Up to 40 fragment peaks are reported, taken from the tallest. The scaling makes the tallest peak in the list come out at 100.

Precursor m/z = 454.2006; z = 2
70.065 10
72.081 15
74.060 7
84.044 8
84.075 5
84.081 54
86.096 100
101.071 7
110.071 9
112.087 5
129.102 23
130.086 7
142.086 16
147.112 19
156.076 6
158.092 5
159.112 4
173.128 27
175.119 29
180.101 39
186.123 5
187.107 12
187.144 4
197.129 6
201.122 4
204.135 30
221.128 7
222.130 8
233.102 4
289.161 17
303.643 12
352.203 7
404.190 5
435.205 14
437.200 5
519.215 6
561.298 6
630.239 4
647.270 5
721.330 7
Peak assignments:
  175.12 y1 +R
  289.16 y2 +N
  404.19 y3 +D
  519.22 y4 +D
  647.27 y5 +Q
  158.09 y1-NH3
  630.24 y5-NH3
  197.13 b2-CH4SO
  84.04 imm(Q-NH3)
  86.10 imm(L/I)
  101.07 imm(Q)
  112.09 imm(R-NH3)
Candidate: LM[Oxidation]QDDNR
Certainty: 99%
Lower-ranked matches: none found
Modified residues: oxidation on M2
Calculated monoisotopic mass: 906.3865 Da
Precursor mass error: +0.1 ppm
Intensity explained: 35%
Order taken from the database: L1-M2

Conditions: Species listed for the study: Caenorhabditis elegans and Homo sapiens. Enzyme: trypsin. The measurements used Q Exactive HF as the mass spectrometer and HCD for fragmentation.